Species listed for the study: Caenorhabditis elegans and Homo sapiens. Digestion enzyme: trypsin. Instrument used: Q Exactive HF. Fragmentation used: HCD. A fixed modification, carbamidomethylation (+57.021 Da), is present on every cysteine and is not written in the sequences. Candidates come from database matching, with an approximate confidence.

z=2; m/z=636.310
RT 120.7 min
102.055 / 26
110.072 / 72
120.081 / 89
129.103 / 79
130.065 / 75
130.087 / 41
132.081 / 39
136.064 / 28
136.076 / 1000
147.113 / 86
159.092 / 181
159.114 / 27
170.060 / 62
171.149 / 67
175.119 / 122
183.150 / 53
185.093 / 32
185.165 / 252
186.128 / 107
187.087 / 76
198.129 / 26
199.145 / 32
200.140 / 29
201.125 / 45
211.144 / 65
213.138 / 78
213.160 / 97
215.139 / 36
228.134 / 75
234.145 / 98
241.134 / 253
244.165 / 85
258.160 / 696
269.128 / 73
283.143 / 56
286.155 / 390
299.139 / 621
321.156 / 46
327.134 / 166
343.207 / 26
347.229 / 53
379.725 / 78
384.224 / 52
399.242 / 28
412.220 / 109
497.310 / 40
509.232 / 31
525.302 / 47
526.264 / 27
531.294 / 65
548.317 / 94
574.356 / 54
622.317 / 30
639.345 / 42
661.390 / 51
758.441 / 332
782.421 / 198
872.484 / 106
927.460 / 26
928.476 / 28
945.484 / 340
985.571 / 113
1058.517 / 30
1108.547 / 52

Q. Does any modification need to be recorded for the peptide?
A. No, nothing to report.

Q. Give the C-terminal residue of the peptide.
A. Residue: arginine (R).

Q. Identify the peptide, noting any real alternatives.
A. YYYFSPLYR
Reliability: 99%

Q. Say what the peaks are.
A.
136.08 immonium Y
299.14 a2
945.48 y7
782.42 y6
327.13 b2
175.12 y1
548.32 y4
120.08 immonium F
531.29 y4-NH3
1108.55 y8
321.16 y2-NH3
Probable second peptide in the scan: WVINPSGGLISK/2 at m/z 635.86, with y1 147.11, y2 234.15, b2 286.16, y3 347.23, b3 399.24, y6 574.36, y7 661.39, y8 758.44, y9 872.48, y10 985.57